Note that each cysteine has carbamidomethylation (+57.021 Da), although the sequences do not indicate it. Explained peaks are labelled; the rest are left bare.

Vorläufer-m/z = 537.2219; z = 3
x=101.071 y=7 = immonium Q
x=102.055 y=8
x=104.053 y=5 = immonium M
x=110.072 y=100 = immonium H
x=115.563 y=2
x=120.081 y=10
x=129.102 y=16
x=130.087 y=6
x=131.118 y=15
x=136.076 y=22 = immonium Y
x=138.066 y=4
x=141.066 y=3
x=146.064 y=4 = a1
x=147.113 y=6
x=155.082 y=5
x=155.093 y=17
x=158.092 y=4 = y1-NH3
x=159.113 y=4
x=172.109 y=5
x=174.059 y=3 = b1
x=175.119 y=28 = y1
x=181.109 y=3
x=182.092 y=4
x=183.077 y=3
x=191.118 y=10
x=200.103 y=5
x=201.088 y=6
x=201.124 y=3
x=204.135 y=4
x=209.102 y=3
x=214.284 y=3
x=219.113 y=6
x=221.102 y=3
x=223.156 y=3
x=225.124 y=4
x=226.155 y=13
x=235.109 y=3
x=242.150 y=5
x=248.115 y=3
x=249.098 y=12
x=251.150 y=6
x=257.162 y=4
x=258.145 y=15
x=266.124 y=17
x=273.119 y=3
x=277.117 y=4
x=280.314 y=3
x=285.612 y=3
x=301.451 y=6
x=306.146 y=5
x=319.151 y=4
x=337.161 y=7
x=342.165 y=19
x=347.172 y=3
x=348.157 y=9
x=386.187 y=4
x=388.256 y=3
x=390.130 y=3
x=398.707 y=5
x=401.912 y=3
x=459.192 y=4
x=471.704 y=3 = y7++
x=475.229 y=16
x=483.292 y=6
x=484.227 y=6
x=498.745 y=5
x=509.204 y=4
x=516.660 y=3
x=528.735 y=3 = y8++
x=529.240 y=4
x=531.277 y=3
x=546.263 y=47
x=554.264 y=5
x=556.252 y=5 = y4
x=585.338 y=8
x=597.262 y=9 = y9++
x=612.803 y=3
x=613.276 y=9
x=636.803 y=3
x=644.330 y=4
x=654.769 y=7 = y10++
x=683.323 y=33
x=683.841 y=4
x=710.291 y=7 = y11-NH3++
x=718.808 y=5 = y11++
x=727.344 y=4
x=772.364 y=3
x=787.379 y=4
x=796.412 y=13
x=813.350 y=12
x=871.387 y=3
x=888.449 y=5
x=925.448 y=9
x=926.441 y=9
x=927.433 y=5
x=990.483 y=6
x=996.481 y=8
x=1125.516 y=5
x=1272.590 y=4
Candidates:
1) [Acetyl]-MQDHNRDDMSYR (99%)
Mods: acetylation on the N-terminus | Elemental formula: C63H96N22O24S2 | Monoisotopic mass: 1608.6409 Da | Error: +1.8 ppm | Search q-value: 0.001 | Precursor neutral mass: 1608.644 Da | Residues the ladder does not order: R6-D8, M9-Y11

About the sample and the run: The specimen is from Sus scrofa domesticus. Enzyme used for proteolysis: trypsin. The peptide ions were fragmented by HCD; the mass spectrometer was Q Exactive HF.